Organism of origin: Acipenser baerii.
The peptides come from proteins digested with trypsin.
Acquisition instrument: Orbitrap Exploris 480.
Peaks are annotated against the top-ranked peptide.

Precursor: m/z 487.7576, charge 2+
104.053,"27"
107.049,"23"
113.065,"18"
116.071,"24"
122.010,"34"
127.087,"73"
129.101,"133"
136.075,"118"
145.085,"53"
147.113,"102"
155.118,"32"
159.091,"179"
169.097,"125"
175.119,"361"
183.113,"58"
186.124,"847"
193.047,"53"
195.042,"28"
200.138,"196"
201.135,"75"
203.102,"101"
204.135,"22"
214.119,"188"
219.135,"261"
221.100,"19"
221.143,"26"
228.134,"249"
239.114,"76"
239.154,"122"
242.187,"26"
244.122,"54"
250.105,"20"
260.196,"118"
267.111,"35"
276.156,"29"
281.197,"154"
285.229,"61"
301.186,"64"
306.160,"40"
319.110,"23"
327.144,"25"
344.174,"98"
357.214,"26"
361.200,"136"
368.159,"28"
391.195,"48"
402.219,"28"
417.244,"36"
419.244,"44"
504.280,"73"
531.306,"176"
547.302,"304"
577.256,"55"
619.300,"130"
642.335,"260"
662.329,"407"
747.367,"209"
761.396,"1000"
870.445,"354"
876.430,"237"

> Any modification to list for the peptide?
No, none.

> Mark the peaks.
761.396 -> y6, 186.124 -> a2, 662.329 -> y5, 175.119 -> y1, 547.302 -> y4, 214.119 -> b2, 419.244 -> y3, 306.160 -> y2, 402.219 -> y3-NH3, 104.053 -> immonium M

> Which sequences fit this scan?
- NVVDQIMR | 99%

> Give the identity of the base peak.
m/z 761.396 = y6; the last 6 residues (VDQIMR), charge 1+.